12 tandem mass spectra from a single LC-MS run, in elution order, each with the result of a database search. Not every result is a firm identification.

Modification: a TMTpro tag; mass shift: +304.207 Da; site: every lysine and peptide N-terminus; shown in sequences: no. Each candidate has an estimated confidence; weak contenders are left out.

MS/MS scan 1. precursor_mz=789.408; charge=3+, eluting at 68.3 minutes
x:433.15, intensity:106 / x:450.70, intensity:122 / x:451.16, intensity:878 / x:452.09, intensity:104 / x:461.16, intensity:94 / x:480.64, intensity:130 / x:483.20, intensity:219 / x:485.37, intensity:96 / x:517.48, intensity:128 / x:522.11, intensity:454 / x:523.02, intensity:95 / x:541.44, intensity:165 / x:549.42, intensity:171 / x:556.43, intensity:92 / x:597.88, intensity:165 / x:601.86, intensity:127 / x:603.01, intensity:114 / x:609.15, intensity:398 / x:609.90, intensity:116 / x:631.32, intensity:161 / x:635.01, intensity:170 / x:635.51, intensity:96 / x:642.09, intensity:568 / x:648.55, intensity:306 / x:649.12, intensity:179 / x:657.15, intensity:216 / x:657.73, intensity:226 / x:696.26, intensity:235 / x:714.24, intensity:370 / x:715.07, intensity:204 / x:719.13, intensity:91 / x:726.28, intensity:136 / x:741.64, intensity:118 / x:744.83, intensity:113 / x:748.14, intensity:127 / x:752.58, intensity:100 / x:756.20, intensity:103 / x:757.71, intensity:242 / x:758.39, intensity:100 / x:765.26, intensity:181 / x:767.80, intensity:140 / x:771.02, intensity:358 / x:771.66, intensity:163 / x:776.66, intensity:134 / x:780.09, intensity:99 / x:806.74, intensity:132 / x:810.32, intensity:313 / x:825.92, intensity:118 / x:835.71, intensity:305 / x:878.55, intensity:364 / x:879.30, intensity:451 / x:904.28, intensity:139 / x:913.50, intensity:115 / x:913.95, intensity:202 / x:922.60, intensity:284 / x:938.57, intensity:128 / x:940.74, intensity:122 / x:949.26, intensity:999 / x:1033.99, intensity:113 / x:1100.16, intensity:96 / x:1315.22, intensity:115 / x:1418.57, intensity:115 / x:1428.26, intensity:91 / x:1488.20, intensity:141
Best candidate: QSVDGGSYSEIQNSSAK via the M+1 peak
Probability correct: 90%
Formula: C87[13C]14H163N23[15N]4O37
Monoisotopic mass: 2364.2054 Da
Cleavages seen: 8 of 16
Fragment matches: b1 at 433.15; y1 at 451.16; y1 isotope at 452.09; y2 at 522.11; y2 isotope at 523.02; y3 at 609.15; b10-H2O^2 at 648.55; b10^2 at 657.73; y4 at 696.26; b11^2 at 714.24; y5 at 810.32; b13^2 at 835.71; b14^2 at 879.30; b15-H2O^2 at 913.50

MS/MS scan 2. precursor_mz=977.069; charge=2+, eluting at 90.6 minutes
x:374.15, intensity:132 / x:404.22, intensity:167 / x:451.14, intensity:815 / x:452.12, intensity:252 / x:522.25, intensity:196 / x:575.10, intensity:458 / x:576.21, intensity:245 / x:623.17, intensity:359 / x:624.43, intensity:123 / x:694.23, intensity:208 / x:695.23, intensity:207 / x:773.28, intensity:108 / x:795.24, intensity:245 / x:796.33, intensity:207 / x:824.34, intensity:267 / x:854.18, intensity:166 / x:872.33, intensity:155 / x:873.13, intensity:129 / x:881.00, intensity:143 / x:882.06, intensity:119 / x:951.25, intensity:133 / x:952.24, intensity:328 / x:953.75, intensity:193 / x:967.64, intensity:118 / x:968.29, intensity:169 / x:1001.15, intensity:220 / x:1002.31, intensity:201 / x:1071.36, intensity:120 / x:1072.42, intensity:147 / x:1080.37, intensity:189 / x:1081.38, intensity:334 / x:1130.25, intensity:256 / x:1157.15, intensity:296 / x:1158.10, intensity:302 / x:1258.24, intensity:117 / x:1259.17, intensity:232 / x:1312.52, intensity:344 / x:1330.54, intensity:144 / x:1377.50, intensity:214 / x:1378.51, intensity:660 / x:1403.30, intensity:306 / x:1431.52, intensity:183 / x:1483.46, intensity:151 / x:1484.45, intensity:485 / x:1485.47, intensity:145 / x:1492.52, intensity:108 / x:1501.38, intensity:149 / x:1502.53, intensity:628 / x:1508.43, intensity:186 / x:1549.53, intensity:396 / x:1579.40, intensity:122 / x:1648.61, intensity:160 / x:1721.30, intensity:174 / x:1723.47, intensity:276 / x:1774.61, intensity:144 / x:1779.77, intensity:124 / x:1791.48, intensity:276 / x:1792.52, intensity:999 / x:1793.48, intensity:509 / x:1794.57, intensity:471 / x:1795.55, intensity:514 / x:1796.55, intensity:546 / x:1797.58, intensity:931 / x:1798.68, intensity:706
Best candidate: VGNPTVEGATVTAK via the M+1 peak
Probability correct: 90%
Lower-ranked matches: VGN[Deamidated]PTVEGATVTAK (5%)
Formula: C73[13C]14H148N18[15N]4O27
Monoisotopic mass: 1951.1235 Da
Cleavages seen: 8 of 13
Fragment matches for the leading candidate: b1 at 404.22; y1 at 451.14; y1 isotope at 452.12; y2 at 522.25; b3 at 575.10; y3 at 623.17; b5 at 773.28; b6-H2O at 854.18; b6 at 872.33; y7 at 951.25; p-H2O^2 at 967.64; b7 at 1001.15; y8 at 1080.37; b11-NH3 at 1312.52; y11 at 1377.50

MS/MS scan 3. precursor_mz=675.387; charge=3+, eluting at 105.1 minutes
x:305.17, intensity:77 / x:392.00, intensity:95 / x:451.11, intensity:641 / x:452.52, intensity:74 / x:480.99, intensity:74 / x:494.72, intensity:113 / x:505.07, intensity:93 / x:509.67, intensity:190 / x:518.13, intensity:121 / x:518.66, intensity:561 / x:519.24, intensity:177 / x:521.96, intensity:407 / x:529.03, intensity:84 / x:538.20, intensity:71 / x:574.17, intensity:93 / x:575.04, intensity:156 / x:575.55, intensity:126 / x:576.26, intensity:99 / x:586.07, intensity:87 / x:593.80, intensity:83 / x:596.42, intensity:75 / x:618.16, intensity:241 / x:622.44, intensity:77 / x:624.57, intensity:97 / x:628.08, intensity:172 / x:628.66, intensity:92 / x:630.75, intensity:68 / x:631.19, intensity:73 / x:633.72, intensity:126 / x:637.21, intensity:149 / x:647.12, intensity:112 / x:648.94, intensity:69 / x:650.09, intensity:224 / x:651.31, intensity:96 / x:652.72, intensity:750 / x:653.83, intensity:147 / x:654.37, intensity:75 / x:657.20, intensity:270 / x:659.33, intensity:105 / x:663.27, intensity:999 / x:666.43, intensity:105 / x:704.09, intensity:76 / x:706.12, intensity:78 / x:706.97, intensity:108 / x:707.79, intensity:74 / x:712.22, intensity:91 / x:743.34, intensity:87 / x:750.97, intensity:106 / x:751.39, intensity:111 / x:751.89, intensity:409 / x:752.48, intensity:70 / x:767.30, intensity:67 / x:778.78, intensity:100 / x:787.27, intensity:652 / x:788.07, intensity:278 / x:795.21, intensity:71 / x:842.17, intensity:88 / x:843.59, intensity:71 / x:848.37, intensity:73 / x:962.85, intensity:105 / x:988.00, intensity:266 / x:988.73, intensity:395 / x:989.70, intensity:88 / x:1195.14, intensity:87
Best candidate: AAAEN[Deamidated]IIPTSTGAAK
Probability correct: 90%
Formula: C76[13C]14H152N18[15N]4O29
Monoisotopic mass: 2023.1447 Da
Cleavages seen: 9 of 14
Fragment matches: y1 at 451.11; b7^2 at 494.72; y2-NH3 at 505.07; b3 at 518.13; y8^2 at 518.66; y2 at 521.96; y9^2 at 575.55; b9^2 at 593.80; b10^2 at 637.21; b4 at 647.12; y4 at 650.09; y5 at 751.39; b13^2 at 751.89; b14^2 at 787.27

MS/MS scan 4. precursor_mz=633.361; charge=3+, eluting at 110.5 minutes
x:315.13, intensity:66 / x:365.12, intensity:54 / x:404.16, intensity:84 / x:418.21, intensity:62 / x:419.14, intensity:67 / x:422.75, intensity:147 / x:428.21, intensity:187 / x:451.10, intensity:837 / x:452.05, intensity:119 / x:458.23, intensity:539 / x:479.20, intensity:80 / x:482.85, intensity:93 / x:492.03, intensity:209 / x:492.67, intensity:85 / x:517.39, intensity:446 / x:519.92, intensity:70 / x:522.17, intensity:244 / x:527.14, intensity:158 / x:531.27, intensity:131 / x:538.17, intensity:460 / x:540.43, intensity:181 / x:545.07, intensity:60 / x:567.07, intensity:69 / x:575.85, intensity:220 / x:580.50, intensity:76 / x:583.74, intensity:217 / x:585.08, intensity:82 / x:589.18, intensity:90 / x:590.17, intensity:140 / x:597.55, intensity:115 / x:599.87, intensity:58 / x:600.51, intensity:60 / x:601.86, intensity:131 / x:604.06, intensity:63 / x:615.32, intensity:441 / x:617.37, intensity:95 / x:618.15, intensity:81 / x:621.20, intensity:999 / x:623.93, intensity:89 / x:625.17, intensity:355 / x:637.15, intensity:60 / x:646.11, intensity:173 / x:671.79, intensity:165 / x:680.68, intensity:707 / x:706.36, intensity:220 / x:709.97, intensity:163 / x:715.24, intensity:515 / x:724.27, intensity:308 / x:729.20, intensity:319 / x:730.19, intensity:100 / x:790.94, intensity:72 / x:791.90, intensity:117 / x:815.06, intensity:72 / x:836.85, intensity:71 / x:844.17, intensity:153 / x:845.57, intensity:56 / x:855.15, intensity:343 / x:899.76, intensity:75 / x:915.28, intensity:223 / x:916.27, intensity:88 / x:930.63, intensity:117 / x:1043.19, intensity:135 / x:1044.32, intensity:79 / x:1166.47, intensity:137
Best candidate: VIIVDAQN[Deamidated]DSSK
Probability correct: 90%
Formula: C70[13C]14H142N16[15N]4O28
Monoisotopic mass: 1897.0654 Da
Cleavages seen: 8 of 11
Fragment matches: b1 at 404.16; y5^2 at 428.21; y1 at 451.10; y1 isotope at 452.05; b6^2 at 458.23; y6^2 at 492.03; b7^2 at 522.17; y2 at 538.17; y8^2 at 585.08; y3 at 625.17; b9^2 at 637.15; b10-H2O^2 at 671.79; b10^2 at 680.68; b11-H2O^2 at 715.24; b11^2 at 724.27; b4 at 729.20; b4 isotope at 730.19; b5 at 844.17; y5 at 855.15; b6 at 915.28; b6 isotope at 916.27

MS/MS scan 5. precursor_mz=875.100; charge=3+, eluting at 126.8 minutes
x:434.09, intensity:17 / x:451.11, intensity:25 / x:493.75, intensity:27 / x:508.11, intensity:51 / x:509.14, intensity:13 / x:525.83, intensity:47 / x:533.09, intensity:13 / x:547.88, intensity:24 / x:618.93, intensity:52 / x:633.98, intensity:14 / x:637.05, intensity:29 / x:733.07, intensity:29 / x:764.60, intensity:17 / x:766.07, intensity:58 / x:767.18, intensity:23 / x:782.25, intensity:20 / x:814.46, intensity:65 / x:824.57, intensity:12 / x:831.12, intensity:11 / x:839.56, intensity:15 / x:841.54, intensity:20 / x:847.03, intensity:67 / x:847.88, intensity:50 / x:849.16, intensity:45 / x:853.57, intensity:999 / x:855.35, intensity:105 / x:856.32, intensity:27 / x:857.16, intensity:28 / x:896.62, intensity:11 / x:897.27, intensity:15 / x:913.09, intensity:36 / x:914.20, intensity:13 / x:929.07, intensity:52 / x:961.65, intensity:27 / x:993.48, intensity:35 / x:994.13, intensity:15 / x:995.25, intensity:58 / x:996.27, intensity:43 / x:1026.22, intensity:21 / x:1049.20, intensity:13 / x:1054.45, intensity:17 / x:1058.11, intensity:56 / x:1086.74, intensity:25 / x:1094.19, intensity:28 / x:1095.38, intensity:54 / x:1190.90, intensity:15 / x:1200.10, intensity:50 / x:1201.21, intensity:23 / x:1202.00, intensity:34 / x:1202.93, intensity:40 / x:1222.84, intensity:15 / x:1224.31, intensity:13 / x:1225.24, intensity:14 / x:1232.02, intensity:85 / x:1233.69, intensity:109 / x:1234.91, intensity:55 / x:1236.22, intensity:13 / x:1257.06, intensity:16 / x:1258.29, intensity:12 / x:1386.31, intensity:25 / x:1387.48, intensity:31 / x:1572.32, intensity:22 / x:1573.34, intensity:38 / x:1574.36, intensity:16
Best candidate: EVTVFDVYEGEHM[Oxidation]EEGK via the M+1 peak
Probability correct: 99%
Formula: C103[13C]14H178N22[15N]4O39S
Monoisotopic mass: 2621.2816 Da
Cleavages seen: 9 of 16
Fragment matches: y1 at 451.11; y2 at 508.11; y2 isotope at 509.14; y3 at 637.05; b4 at 733.07; y4 at 766.07; y4 isotope at 767.18; y11^2 at 814.46; b12^2 at 855.35; y5 at 913.09; y5 isotope at 914.20; b14^2 at 993.48; b6 at 995.25; b6 isotope at 996.27; b9 at 1386.31; b11 at 1572.32

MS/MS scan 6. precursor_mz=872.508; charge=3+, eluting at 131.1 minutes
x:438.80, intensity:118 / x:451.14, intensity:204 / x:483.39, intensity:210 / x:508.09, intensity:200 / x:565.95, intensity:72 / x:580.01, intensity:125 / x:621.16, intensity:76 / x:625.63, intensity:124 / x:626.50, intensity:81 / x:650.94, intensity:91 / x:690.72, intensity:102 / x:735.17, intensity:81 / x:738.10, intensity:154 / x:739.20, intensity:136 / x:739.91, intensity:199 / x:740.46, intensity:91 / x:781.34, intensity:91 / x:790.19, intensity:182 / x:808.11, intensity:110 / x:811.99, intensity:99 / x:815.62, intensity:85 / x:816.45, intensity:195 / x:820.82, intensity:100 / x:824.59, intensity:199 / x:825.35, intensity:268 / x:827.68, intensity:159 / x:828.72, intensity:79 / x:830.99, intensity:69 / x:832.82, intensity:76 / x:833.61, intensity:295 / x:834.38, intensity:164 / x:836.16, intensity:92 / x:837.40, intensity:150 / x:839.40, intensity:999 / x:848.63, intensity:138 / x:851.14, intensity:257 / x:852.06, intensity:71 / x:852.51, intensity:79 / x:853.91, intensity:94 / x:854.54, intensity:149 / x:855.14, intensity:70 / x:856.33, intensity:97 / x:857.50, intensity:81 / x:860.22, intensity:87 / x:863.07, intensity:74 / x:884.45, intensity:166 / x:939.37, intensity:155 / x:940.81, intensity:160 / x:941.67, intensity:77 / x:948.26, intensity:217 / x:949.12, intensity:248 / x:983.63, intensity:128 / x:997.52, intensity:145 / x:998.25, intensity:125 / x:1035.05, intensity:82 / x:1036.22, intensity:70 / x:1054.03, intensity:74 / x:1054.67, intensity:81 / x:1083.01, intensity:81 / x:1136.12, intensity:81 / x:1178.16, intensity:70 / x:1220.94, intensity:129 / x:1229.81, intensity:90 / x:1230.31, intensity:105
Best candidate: KIDGVEEVTSPLSAEK via the M+1 peak
Probability correct: 95%
Formula: C97[13C]21H199N21[15N]6O37
Monoisotopic mass: 2613.5047 Da
Cleavages seen: 9 of 15
Fragment matches: y1 at 451.14; y2 at 580.01; b6^2 at 625.63; y3 at 650.94; y4 at 738.10; b8^2 at 739.91; b9^2 at 790.19; y5 at 851.14; y5 isotope at 852.06; y15^2 or b12^2 at 939.37; y6 at 948.26

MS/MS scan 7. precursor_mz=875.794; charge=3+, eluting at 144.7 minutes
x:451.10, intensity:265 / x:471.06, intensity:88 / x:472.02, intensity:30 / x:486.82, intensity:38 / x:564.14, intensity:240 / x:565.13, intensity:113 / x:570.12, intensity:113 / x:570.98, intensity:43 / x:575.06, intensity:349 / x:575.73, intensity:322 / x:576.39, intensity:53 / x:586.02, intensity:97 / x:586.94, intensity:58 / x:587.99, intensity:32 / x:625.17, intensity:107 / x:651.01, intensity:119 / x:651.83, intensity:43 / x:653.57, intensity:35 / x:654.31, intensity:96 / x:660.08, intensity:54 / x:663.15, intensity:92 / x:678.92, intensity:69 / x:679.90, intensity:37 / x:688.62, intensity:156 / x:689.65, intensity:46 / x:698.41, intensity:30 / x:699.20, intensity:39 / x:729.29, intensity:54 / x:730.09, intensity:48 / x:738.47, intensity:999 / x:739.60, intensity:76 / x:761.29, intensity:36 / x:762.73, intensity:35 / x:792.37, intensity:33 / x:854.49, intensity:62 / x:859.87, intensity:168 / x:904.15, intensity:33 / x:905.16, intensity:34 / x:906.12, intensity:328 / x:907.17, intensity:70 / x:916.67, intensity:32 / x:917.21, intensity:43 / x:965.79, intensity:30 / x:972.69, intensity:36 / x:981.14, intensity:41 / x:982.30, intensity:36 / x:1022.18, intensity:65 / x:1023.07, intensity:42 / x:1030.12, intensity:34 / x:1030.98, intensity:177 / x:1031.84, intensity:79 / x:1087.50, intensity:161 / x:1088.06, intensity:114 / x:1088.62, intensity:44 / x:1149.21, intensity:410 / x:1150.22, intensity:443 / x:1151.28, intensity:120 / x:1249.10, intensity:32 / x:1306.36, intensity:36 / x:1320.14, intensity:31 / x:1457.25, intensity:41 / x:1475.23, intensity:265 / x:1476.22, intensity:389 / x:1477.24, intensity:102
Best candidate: ANDDGEPSGTAGVPM[Oxidation]LEVLK via the M+1 peak
Probability correct: 99%
Formula: C100[13C]14H188N24[15N]4O39S
Monoisotopic mass: 2623.3660 Da
Cleavages seen: 7 of 19
Fragment matches: y1 at 451.10; y2 at 564.14; y2 isotope at 565.13; y7^2 at 575.06; b10^2 or y8^2 at 625.17; b11-H2O^2 at 651.01; b11^2 at 660.08; y3 at 663.15; y10^2 or b12^2 at 688.62; b13^2 at 738.47; y4 at 792.37; y14^2 at 859.87; b6 at 906.12; b6 isotope at 907.17; b16^2 at 916.67; b17^2 at 981.14; b18^2 at 1030.98; b19^2 at 1087.50; y7 at 1149.21; b13 at 1475.23

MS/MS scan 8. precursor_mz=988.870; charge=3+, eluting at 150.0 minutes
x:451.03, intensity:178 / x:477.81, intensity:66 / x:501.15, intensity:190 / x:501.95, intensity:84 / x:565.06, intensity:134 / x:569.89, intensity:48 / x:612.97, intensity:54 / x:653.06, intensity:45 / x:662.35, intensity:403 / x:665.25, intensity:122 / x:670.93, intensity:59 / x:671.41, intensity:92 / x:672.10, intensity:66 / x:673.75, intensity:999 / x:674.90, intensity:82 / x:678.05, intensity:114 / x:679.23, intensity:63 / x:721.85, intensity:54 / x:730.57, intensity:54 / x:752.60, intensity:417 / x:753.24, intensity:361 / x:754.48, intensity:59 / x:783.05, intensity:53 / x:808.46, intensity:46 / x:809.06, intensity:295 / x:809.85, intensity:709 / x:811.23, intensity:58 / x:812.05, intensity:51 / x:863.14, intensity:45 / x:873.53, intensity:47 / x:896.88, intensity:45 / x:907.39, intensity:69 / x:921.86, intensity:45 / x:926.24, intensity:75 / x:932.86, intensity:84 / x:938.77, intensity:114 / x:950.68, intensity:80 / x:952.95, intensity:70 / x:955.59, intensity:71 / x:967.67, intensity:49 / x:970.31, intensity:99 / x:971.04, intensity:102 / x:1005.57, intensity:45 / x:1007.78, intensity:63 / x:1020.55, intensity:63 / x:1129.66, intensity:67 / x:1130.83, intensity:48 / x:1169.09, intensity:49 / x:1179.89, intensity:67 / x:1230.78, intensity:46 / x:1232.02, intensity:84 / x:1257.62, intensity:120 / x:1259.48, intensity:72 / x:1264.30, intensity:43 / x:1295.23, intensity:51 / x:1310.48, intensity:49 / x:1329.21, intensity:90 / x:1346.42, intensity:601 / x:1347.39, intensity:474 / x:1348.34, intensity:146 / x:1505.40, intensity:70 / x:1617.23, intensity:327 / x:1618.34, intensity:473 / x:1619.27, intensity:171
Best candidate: PVPVDGNGDSVYIPQTNEVINK via the M+1 peak
Probability correct: 75%
Lower-ranked matches: PVPVDGN[Deamidated]GDSVYIPQTNEVINK (15%)
Protein: Gp13.1 (13.1, B6V2Q1)
Fragment matches for the leading candidate: y1 at 451.03; b2 at 501.15; b2 isotope at 501.95; y2 at 565.06; b11-H2O^2 at 662.35; b11^2 at 671.41; y9^2 at 673.75; y3 at 678.05; b12^2 at 752.60; b13^2 at 809.85; b15^2 at 921.86; y20^2 at 1232.02; b21^2 at 1257.62; y9 at 1346.42; y9 isotope at 1347.39

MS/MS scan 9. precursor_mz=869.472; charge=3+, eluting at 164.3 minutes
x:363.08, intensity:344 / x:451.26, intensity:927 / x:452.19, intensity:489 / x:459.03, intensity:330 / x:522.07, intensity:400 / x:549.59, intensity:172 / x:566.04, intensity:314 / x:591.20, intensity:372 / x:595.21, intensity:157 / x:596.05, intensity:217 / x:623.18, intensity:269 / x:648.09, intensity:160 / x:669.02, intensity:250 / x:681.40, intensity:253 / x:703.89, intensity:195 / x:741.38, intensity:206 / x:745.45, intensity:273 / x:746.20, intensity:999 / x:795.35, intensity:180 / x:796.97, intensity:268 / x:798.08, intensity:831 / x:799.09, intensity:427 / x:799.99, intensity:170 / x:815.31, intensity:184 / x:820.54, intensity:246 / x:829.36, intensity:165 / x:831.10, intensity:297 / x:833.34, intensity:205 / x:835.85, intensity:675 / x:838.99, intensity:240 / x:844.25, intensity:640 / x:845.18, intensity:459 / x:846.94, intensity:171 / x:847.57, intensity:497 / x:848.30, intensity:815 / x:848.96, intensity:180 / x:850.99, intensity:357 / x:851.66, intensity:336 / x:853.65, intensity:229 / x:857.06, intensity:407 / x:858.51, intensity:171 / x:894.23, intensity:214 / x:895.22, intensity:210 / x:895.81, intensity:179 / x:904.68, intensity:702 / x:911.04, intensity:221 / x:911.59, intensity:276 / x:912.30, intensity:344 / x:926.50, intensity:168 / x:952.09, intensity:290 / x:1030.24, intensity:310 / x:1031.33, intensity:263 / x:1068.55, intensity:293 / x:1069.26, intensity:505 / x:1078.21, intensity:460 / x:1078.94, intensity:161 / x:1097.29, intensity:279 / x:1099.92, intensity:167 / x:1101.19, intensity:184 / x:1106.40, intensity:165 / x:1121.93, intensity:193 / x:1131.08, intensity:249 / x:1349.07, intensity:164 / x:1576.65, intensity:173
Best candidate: VNQIGTLTETFDAIEM[Oxidation]AK via the M+1 peak
Probability correct: 99%
Formula: C102[13C]14H191N23[15N]4O37S
Monoisotopic mass: 2604.3966 Da
Cleavages seen: 9 of 17
Fragment matches: y1 at 451.26; y2 at 522.07; y3 at 669.02; b10^2 at 681.40; y4 at 798.08; y4 isotope at 799.09; b13^2 at 848.30; y5-NH3 at 894.23; b14^2 at 904.68; y5 at 911.04; b7 at 1030.24; b17^2 at 1078.21; y7 at 1097.29; y17^2 at 1101.19

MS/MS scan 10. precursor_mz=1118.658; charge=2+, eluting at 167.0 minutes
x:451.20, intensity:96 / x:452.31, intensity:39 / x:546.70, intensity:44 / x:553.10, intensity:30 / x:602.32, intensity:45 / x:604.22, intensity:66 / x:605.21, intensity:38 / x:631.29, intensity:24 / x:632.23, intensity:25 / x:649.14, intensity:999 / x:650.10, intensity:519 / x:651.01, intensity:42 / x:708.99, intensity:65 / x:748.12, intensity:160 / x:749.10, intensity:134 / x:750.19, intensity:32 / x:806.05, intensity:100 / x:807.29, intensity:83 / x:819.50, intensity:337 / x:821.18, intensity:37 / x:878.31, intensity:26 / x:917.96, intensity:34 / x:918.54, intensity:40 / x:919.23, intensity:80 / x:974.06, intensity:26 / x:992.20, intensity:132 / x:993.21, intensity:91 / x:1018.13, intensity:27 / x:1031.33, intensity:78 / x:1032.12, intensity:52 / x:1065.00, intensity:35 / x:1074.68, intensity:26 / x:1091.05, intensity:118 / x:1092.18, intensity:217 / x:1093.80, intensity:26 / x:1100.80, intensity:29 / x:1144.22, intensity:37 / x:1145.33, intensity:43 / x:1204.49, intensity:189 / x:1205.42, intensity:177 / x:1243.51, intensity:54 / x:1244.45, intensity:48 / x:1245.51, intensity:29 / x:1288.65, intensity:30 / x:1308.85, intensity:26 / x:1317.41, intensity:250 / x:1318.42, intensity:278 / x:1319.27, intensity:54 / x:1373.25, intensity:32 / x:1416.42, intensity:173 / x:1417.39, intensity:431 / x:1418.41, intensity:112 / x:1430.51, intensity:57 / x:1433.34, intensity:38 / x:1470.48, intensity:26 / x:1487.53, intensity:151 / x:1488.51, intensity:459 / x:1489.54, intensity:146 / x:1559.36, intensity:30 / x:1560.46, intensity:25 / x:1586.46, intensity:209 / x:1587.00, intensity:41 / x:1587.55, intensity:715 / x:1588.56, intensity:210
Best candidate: EAVSDADVIIVAVPTK via the M+1 peak
Probability correct: 99%
Formula: C88[13C]14H173N19[15N]4O31
Monoisotopic mass: 2234.3019 Da
Cleavages seen: 9 of 15
Fragment matches: y1 at 451.20; y1 isotope at 452.31; b3 at 604.22; y3-H2O at 631.29; y3-NH3 at 632.23; y3 at 649.14; y3 isotope at 650.10; y4 at 748.12; b5 at 806.05; y5 at 819.50; b7-H2O at 974.06; b7 at 992.20; b7 isotope at 993.21; y7 at 1031.33; b9 at 1204.49; b9 isotope at 1205.42; y9 at 1243.51; y9 isotope at 1244.45; b10 at 1317.41; b11 at 1416.42; b12 at 1487.53; b13 at 1586.46

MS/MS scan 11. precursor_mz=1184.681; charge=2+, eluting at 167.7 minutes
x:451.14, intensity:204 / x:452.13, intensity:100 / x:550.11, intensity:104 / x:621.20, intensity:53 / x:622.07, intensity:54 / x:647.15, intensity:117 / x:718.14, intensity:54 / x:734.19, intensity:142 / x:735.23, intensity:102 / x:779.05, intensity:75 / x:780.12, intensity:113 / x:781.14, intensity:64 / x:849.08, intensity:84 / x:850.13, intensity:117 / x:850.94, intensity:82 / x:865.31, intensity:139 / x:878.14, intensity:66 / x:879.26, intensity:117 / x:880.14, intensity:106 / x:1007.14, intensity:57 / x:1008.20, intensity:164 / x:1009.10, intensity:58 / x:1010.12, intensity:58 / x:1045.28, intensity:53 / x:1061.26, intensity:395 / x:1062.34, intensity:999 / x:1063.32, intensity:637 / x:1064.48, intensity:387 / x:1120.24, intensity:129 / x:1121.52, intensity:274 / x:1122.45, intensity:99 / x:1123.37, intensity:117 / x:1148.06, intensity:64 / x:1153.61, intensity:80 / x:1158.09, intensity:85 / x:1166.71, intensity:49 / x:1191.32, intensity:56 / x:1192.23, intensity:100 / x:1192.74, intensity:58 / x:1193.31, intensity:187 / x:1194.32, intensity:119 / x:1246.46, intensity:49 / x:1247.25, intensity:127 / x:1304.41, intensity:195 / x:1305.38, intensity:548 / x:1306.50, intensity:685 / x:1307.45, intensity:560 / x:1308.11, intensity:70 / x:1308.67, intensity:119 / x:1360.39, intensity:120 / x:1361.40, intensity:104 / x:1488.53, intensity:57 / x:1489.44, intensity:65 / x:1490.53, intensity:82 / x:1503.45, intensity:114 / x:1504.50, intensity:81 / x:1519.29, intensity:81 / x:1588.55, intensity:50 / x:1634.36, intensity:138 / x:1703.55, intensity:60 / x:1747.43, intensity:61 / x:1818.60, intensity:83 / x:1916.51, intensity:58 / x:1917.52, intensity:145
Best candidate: TTTGNVELAIPDDLAVK via the M+3 peak
Probability correct: 85%
Lower-ranked matches: TTTGN[Deamidated]VELAIPDDLAVK via the M+2 peak (15%)
Formula: C92[13C]14H179N21[15N]4O34
Monoisotopic mass: 2364.3397 Da
Cleavages seen: 12 of 16
Fragment matches for the leading candidate: y1 at 451.14; y2 at 550.11; y3 at 621.20; b4-H2O at 647.15; y4 at 734.19; b5 at 779.05; y5 at 849.08; a6 at 850.13; b6 at 878.14; y14^2 at 879.26; b7 at 1007.14; y7 at 1061.26; b8 at 1120.24; b9 at 1191.32; b10 at 1304.41; a12 at 1488.53

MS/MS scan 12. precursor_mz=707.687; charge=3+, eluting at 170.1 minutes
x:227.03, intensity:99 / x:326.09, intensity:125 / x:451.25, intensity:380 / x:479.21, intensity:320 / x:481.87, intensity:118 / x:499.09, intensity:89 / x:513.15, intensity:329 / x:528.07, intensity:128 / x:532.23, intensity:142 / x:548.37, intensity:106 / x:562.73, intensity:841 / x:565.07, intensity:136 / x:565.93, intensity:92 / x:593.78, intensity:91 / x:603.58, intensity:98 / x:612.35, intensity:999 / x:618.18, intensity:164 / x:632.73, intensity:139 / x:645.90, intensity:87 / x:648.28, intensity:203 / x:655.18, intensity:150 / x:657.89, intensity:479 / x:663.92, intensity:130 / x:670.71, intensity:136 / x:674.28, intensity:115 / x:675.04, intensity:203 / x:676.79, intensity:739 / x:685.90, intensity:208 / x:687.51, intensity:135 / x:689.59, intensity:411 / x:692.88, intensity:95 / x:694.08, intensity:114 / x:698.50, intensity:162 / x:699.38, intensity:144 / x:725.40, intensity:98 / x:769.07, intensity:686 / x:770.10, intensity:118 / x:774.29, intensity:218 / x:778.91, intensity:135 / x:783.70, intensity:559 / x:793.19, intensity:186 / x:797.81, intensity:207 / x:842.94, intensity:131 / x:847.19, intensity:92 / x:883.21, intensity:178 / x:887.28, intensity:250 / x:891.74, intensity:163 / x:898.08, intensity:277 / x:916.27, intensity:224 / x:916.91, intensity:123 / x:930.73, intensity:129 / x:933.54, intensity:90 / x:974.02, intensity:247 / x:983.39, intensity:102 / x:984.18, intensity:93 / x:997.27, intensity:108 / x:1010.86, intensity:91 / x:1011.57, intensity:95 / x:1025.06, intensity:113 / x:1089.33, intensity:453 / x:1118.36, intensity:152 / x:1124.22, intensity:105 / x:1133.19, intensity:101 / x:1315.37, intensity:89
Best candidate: FTTELEVVEGM[Oxidation]QFDR
Probability correct: 90%
Formula: C87[13C]7H146N20[15N]2O31S
Monoisotopic mass: 2120.0421 Da
Cleavages seen: 8 of 14
Specificity: one end was not made by the enzyme
Fragment matches: y8^2 at 499.09; b6^2 at 513.15; b7^2 at 562.73; y4 at 565.07; b8^2 at 612.35; b9^2 at 676.79; y5-H2O at 694.08; y6 at 769.07; y6 isotope at 770.10; b11^2 at 778.91; b12^2 at 842.94; y7 at 898.08; b13^2 at 916.27; b14^2 at 974.02; y8 at 997.27; b7 at 1124.22

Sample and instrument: Material from Bacillus phage SPO1 was analysed. Infected lysate plus ligand (200 µM) heated 48–58 °C; soluble fraction reduced, alkylated, precipitated, trypsin/LysC digested, TMTpro 16-plex labelled, pooled, high-pH fractionated (6); Orbitrap Eclipse with FAIMS, 180-min nanoLC, SPS-MS3 quantification. Sample details: material: phage-infected cell lysate; extract: soluble protein after heat treatment (PISA); multiplexed conditions: buffer control, 3′3′-cGAMP 200 µM, 3′3′-cGG 200 µM; heat gradient 48–58 °C. Protease: trypsin. The measurements used Orbitrap Eclipse as the mass spectrometer and CID for fragmentation. Fragments were measured at unit resolution, so match them within 0.5 m/z.